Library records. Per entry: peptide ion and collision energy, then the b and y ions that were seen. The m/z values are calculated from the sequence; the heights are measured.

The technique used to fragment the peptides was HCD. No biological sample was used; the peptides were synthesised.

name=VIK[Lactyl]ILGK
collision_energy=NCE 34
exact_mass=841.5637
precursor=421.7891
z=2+
Mass;INTENSITY;ion
147.113;68;y1
204.134;86;y2
213.160;19;b2
317.218;95;y3
372.255;11;y6^2
413.276;27;b3
430.302;73;y4
526.360;6;b4
630.419;100;y5
743.503;57;y6
END

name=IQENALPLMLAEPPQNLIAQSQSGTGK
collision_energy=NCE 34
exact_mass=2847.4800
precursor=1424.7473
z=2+
Mass;INTENSITY;ion
242.150;30;b2
362.203;17;y4
556.273;19;b5
664.326;27;y7
863.422;38;y9
1525.797;100;y15
END

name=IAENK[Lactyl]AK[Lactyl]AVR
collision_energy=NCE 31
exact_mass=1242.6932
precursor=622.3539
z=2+
Mass;INTENSITY;ion
175.119;100;y1
185.128;26;b2
274.187;9;y2
345.224;24;y3
465.772;4;y7^2
545.341;10;y4
565.812;8;y9^2
616.378;53;y5
628.330;8;b5
816.494;16;y6
930.537;18;y7
970.520;4;b8
1059.579;36;y8
1069.589;3;b9
1130.616;20;y9
END

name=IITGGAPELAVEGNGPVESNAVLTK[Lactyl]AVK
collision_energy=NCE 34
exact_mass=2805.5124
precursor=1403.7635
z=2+
Mass;INTENSITY;ion
147.113;22;y1
227.175;22;b2
317.218;35;y3
513.303;37;b6
517.334;38;y4
618.382;97;y5
731.466;100;y6
830.535;50;y7
901.572;26;y8
1102.647;49;y10
1231.689;45;y11
1427.810;53;y13
1484.832;80;y14
1655.896;63;y16
1784.939;36;y17
1955.044;23;y19
END